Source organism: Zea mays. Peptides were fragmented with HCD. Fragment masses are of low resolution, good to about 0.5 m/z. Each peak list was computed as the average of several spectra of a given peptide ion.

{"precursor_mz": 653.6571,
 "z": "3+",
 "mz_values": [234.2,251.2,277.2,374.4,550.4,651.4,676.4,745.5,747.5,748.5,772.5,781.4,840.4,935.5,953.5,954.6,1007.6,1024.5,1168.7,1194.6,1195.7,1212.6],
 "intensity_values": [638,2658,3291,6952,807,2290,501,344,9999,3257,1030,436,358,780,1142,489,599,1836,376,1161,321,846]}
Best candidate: LHIGEGSSDGASTPPPPPSR - 0.90
Formula: C83H131N25O30
Bond coverage: 7 of 19
Order not shown by the fragments: L1-H2, I3-E5, G6-S8, D9-G10, S12-T13, P16-R20
Fragment annotation:
mz,ion
234.2,b2-NH3
251.2,b2
277.2,y5²⁺
374.4,y7²⁺
550.4,b5
676.4,b7-H2O
747.5,y7
748.5,y7 isotope
781.4,b8
840.4,b18-H2O²⁺
935.5,y9
953.5,b10
954.6,b10 isotope
1024.5,b11
1194.6,b13-H2O
1195.7,b13-H2O isotope
1212.6,b13